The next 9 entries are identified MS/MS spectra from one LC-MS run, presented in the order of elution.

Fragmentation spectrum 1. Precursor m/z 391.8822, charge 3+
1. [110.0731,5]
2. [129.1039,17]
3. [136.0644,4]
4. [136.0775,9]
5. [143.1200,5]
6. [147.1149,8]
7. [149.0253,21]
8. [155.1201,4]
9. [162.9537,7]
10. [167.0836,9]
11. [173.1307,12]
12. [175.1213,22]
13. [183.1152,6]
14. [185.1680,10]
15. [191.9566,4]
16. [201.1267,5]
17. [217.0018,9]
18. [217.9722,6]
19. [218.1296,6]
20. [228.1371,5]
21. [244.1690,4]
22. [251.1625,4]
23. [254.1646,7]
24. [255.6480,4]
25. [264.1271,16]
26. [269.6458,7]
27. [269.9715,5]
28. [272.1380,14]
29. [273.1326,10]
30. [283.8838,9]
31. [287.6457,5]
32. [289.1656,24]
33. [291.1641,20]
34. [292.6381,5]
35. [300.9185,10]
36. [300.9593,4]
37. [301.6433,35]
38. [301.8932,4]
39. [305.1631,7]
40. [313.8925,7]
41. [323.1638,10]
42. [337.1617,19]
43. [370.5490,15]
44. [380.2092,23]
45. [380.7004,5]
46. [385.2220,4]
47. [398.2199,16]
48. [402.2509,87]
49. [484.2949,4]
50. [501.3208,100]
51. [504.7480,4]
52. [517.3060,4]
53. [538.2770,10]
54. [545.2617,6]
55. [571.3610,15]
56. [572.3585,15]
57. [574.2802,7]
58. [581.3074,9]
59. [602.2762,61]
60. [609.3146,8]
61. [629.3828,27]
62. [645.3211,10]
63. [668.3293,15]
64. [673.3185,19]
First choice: RPGSM(+15.99)GAVINR (very strong)
Mods: oxidation on M5
Fragment matches:
y1 175.12
internal IN 228.14
y4^2 251.16
b2 254.16
b5-H2O^2 264.13
y2-NH3 272.14
b5^2 273.13
y2 289.17
b6-H2O^2 292.64
b6^2 301.64
b7^2 337.16
parent-CH4SO^3 370.55
b4-H2O 380.21
y3-NH3 385.22
b4 398.22
y3 402.25
y4-NH3 484.29
y4 501.32
b6-CH4SO 538.28
b5 545.26
y5 572.36
a6 574.28
b6 602.28
b7-CH4SO 609.31
y6 629.38
a7 645.32
b7 673.32

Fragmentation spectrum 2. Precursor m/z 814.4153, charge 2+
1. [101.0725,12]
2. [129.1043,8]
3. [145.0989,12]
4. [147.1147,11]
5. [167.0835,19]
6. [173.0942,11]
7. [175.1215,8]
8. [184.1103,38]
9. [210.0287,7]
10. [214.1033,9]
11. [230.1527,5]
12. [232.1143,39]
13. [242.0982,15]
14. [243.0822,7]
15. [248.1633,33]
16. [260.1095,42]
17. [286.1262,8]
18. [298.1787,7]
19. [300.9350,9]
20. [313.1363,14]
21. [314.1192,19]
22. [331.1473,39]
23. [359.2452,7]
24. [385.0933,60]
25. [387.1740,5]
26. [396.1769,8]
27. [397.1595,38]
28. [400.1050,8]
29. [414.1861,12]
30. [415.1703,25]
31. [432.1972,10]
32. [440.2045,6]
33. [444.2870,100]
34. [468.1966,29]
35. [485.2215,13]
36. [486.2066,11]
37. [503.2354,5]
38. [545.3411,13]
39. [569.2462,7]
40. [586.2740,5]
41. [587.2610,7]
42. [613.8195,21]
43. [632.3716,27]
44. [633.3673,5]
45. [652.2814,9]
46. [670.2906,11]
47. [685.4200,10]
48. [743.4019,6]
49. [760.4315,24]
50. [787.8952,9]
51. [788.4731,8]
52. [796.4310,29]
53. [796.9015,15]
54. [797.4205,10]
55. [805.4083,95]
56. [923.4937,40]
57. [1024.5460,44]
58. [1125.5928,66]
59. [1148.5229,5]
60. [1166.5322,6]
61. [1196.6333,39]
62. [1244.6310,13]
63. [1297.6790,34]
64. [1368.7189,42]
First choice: QMATATTYQSTPVTK (very strong)
Mods: none
Fragment matches:
a1 101.07
y1-H2O 129.10
internal AT-CO 145.10
y1 147.11
internal AT 173.09
y2-H2O 230.15
a2 232.11
b2-H2O 242.10
b2-NH3 243.08
y2 248.16
b2 260.11
internal TPV 298.18
b3-H2O 313.14
b3-NH3 314.12
b3 331.15
b4-H2O 414.19
b4-NH3 415.17
b4 432.20
y4 444.29
b5-H2O 485.22
b5-NH3 486.21
b5 503.24
y5 545.34
b6-H2O 586.27
b6-NH3 587.26
y6 632.37
y7-NH3 743.40
y7 760.43
parent-H2O^2 805.41
y8 923.49
y9 1024.55
y10 1125.59
b11-H2O 1166.53
y11 1196.63
y12 1297.68
y13 1368.72

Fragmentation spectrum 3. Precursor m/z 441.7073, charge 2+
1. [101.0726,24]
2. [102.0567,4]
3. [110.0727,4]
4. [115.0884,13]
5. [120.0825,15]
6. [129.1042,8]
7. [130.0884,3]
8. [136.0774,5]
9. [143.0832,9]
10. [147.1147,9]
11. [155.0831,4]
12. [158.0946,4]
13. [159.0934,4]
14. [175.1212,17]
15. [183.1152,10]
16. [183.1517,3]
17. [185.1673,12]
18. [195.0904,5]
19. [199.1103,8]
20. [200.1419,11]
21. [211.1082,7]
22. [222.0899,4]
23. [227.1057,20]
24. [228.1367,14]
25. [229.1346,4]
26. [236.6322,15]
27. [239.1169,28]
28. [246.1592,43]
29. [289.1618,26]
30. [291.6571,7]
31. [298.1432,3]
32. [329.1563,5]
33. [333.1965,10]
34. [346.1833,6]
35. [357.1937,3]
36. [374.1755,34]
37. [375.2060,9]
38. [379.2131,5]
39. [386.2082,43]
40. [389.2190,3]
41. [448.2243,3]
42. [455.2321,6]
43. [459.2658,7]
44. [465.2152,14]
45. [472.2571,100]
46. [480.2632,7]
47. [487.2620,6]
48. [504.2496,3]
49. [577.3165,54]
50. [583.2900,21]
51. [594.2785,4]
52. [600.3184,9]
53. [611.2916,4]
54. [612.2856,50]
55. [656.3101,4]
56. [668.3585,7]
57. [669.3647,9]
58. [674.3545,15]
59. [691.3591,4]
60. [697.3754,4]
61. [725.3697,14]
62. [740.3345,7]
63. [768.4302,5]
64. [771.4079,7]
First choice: AAEYDWK (strong)
Mods: none
Fragment matches:
imm(E) 102.06
a2 115.09
y1-H2O 129.10
y1-NH3 130.09
imm(Y) 136.08
b2 143.08
y1 147.11
imm(W) 159.09
y2 333.20
y3 448.22
y4 611.29
y5 740.33

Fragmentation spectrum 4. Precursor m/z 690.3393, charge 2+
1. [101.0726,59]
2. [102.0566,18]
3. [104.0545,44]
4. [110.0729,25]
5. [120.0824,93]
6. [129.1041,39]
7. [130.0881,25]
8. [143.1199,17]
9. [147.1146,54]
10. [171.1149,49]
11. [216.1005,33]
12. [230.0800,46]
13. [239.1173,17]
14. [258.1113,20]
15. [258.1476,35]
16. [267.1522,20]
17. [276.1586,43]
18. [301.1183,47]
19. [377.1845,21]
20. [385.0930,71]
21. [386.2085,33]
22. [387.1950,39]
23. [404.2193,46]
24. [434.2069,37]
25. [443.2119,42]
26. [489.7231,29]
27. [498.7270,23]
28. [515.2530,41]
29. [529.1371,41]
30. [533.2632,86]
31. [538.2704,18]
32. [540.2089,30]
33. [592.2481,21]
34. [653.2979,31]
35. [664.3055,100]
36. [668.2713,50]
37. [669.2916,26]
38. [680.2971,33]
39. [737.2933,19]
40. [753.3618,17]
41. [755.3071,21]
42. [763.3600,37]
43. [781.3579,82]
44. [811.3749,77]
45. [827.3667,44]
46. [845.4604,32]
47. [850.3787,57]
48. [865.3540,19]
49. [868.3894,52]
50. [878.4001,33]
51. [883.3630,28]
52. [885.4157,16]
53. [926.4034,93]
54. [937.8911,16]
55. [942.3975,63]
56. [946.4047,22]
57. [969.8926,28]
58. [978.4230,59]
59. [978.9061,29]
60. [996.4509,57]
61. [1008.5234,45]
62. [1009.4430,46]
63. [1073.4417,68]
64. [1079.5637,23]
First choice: DNAAYNDQVITR (strong)
Mods: none
Fragment matches:
imm(Q) 101.07
b2 230.08
b3 301.12
y7 845.46
y8 1008.52
y9 1079.56
Looks chimeric with: IGETHDGASQMDFM(+15.99)EQEK/3 at m/z 690.30, with y1 147.11, b2 171.11, y2 276.16, y3 404.22, y4 533.26, b5 538.27, b6 653.30, y5 680.30, b8 781.36, y6 827.37, b9 868.39, y7 942.40, b10 996.45, y8 1073.44

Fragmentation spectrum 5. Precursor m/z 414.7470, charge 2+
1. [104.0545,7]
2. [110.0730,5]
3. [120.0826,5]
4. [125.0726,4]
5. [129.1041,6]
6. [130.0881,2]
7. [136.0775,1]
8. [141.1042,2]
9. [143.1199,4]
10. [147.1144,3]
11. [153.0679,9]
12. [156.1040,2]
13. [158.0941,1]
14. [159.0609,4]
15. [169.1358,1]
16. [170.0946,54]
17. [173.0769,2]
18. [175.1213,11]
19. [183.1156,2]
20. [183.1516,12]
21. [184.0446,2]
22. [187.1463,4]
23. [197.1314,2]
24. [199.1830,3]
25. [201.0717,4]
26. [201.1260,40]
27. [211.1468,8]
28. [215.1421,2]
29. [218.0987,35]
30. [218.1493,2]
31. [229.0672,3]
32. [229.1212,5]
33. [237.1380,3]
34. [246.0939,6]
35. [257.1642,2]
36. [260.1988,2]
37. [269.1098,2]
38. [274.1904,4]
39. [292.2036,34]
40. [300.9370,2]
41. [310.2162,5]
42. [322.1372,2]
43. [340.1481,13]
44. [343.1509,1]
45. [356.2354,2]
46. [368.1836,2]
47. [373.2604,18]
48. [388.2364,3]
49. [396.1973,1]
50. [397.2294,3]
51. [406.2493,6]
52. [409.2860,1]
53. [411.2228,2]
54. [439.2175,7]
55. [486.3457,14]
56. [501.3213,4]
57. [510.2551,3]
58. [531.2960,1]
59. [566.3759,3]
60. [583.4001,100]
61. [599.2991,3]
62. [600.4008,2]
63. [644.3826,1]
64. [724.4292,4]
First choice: NMPIVVR (very strong)
Mods: none
Fragment matches:
imm(M) 104.05
y1-NH3 158.09
y1 175.12
internal PI-CO 183.15
internal PI 211.15
a2 218.10
b2-NH3 229.07
b2 246.09
y2-NH3 257.16
y2 274.19
y5^2 292.20
internal PIV 310.22
b3 343.15
y3-NH3 356.24
y3 373.26
internal PIVV 409.29
y4 486.35
y5-NH3 566.38
y5 583.40

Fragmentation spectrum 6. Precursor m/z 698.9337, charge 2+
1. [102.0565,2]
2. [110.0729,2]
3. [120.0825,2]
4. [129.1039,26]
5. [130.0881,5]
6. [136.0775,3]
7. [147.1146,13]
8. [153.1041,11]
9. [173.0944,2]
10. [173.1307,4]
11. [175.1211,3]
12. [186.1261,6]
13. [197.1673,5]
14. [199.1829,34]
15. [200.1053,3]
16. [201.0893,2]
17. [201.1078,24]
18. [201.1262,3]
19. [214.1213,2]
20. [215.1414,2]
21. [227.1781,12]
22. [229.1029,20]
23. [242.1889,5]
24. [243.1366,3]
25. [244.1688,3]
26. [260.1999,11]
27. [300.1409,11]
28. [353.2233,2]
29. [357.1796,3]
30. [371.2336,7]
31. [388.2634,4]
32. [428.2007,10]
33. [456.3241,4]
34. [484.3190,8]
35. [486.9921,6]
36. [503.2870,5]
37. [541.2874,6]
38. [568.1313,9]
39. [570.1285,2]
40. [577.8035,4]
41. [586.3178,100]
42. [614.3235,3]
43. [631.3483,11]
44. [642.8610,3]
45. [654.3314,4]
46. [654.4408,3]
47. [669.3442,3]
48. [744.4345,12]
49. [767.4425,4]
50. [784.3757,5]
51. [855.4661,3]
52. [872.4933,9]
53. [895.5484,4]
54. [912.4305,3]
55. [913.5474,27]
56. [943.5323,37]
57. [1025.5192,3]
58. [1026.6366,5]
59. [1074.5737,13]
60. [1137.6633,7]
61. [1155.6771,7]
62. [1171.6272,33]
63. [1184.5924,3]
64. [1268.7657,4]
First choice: KLELPSGVAIEIK (very strong)
Mods: none
Fragment matches:
imm(E) 102.06
y1-H2O 129.10
y1-NH3 130.09
y1 147.11
b2 242.19
y2 260.20
b3-H2O 353.22
b3 371.23
a4 456.32
b4 484.32
y9 913.55
y10 1026.64
b11 1137.66
y11 1155.68
y12 1268.77

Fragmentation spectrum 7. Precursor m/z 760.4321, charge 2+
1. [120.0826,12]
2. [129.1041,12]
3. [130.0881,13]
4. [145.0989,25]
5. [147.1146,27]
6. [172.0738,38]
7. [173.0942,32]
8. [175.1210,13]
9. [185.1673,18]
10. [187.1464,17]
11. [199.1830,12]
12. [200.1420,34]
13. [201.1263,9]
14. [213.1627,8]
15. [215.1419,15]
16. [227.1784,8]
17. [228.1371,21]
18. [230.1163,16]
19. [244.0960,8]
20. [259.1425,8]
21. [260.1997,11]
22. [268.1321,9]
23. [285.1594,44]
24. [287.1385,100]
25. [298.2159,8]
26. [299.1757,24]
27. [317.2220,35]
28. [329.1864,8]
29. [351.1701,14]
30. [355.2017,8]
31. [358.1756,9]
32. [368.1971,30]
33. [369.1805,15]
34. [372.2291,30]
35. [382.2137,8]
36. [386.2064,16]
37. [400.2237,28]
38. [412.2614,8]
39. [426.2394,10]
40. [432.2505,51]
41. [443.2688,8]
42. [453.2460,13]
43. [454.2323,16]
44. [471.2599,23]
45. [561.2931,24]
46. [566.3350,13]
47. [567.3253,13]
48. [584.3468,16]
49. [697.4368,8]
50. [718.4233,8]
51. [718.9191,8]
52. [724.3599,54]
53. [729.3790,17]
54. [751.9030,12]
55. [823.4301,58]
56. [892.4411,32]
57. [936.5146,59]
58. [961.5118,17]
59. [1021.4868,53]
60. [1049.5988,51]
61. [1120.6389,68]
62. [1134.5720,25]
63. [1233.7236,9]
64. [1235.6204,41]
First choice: TANIALLVYEDGIK (very strong)
Mods: none
Fragment matches:
y1-H2O 129.10
y1-NH3 130.09
a2 145.10
y1 147.11
b2 173.09
internal LV-CO 185.17
internal LL-CO 199.18
internal NI-CO 200.14
internal LV 213.16
internal LL 227.18
internal NI 228.14
a3 259.14
y2 260.20
b3 287.14
internal IAL 298.22
internal ANI 299.18
y3 317.22
a4 372.23
b4-H2O 382.21
b4 400.22
internal NIAL 412.26
y4 432.25
a5 443.27
b5-H2O 453.25
b5-NH3 454.23
b5 471.26
y5 561.29
b6-H2O 566.34
b6-NH3 567.33
b6 584.35
b7 697.44
y6 724.36
y7 823.43
y8 936.51
y9 1049.60
y10 1120.64
y11 1233.72

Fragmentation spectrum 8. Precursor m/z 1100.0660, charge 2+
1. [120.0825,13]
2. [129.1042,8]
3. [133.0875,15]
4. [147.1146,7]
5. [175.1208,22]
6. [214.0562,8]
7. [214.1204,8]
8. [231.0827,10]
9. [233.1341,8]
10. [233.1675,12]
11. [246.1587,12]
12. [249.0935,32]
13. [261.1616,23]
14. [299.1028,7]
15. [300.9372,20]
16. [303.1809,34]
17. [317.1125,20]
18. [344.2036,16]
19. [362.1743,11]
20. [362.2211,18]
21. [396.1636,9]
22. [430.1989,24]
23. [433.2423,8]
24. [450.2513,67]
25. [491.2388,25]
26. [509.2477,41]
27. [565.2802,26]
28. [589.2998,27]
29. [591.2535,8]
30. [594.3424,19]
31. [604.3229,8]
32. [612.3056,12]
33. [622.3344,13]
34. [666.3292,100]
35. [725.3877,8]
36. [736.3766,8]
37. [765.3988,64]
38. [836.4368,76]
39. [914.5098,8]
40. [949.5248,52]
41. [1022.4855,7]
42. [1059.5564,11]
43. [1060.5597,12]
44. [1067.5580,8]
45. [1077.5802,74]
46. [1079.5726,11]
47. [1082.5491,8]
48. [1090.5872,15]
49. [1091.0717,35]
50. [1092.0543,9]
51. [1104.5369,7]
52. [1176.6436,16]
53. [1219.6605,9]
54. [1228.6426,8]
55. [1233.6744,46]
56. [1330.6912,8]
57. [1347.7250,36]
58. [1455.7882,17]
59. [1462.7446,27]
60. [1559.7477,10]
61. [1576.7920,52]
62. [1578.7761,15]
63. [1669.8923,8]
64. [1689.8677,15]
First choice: LFTM(+15.99)INDDGVQLAVTDFGAR (strong)
Mods: oxidation on M4
Fragment matches:
imm(F) 120.08
y1 175.12
internal TM(+15.99)-H2O 231.08
a2 233.17
y2 246.16
internal TM(+15.99) 249.09
b2 261.16
y3 303.18
b3-H2O 344.20
internal FTM(+15.99) 396.16
y4 450.25
b4-H2O 491.24
b4 509.25
y5 565.28
a5 594.34
b5-H2O 604.32
b5 622.33
y6 666.33
b6 736.38
y7 765.40
y8 836.44
y9 949.52
y10-NH3 1060.56
y10 1077.58
y11 1176.64
y12 1233.67
y13-H2O 1330.69

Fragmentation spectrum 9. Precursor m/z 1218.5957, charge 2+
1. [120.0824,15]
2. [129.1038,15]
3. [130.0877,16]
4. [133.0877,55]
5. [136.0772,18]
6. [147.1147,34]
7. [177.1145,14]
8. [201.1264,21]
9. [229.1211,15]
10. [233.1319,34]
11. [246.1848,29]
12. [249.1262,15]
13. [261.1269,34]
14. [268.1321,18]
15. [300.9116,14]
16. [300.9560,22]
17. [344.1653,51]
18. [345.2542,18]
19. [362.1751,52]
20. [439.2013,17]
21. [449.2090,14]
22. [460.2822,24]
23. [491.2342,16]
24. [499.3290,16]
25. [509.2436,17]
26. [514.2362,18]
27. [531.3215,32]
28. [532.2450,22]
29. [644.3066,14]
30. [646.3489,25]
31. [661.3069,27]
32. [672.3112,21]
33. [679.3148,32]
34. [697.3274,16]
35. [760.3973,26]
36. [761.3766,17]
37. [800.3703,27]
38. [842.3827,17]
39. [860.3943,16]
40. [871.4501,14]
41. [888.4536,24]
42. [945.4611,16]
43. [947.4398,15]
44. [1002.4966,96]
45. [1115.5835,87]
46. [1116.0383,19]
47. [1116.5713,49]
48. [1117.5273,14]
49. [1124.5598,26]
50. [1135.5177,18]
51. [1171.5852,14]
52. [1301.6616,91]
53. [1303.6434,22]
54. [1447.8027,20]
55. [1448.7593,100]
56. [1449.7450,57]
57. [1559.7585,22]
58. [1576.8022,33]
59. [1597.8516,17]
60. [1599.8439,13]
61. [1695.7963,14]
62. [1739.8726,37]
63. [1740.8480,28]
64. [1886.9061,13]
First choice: TSPYTFYQFWLNQNDADVVK (very strong)
Mods: none
Fragment matches:
imm(F) 120.08
y1-H2O 129.10
y1-NH3 130.09
imm(Y) 136.08
y1 147.11
internal PY-CO 233.13
y2 246.18
internal TF 249.13
internal PY 261.13
b3-H2O 268.13
internal PYT-H2O 344.17
y3 345.25
internal PYT 362.18
internal FYQ 439.20
b4 449.21
y4 460.28
internal PYTF 509.24
y5 531.32
b5-H2O 532.25
y6 646.35
internal PYTFY 672.31
b6-H2O 679.31
b6 697.33
y7 760.40
internal PYTFYQ 800.37
b7-H2O 842.38
b7 860.39
y8 888.45
y9 1002.50
y10 1115.58
y18-NH3^2 1116.04
y18^2 1124.56
b9 1135.52
y11 1301.66
y13-NH3 1559.76
y13 1576.80
y14 1739.87

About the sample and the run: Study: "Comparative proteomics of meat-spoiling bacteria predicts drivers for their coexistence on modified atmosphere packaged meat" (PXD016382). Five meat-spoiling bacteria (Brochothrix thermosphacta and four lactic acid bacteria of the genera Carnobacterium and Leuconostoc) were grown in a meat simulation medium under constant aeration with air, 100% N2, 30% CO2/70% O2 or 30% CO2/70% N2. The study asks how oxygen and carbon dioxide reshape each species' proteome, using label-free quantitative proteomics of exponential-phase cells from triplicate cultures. Sample conditions: material: bacterial cells; medium: meat simulation medium; time: exponential growth phase. The protease used was trypsin. Acquired on Q Exactive HF-X with HCD.